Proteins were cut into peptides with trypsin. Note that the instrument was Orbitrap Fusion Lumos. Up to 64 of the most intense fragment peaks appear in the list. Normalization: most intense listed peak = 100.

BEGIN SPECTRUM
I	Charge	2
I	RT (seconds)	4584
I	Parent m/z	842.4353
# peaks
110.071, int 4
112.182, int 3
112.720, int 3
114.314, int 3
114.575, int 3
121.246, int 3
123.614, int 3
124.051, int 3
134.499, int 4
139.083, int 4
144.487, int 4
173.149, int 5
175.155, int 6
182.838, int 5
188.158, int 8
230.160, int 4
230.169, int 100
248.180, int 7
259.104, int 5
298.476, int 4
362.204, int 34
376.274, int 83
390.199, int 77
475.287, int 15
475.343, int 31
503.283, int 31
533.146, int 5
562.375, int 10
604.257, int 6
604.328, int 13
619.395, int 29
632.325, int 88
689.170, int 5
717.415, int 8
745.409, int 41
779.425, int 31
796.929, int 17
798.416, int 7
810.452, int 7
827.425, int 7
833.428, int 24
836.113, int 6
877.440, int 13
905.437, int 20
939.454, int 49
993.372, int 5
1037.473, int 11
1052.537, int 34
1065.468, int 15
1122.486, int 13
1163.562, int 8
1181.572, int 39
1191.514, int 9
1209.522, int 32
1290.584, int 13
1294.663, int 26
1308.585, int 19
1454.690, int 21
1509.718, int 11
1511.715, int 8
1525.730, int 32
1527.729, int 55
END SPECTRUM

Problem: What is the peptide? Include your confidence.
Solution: [TMT6plex]-C[Carbamidomethyl]IELC[Carbamidomethyl]C[Carbamidomethyl]GSVK[TMT6plex], confident

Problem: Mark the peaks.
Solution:
m/z 230.17: intact tag
m/z 362.20: a1
m/z 376.27: y1
m/z 390.20: b1
m/z 475.29: a2
m/z 475.34: y2
m/z 503.28: b2
m/z 562.38: y3
m/z 604.33: a3
m/z 619.40: y4
m/z 632.33: b3
m/z 717.42: a4
m/z 745.41: b4
m/z 779.43: y5
m/z 833.43: precursor-H2O 2+
m/z 877.44: a5
m/z 905.44: b5
m/z 939.45: y6
m/z 1037.47: a6
m/z 1052.54: y7
m/z 1065.47: b6
m/z 1122.49: b7
m/z 1163.56: y8-H2O
m/z 1181.57: y8
m/z 1191.51: b8-H2O
m/z 1209.52: b8
m/z 1290.58: b9-H2O
m/z 1294.66: y9
m/z 1308.59: b9

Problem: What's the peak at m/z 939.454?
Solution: Peak m/z 939.454 -> y6: the last 6 residues (CCGSVK), charge 1+.

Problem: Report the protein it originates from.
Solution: Sodium/potassium-transporting ATPase subunit alpha (ATP1A1, A0ABI8A2Q4), residues 489 to 498.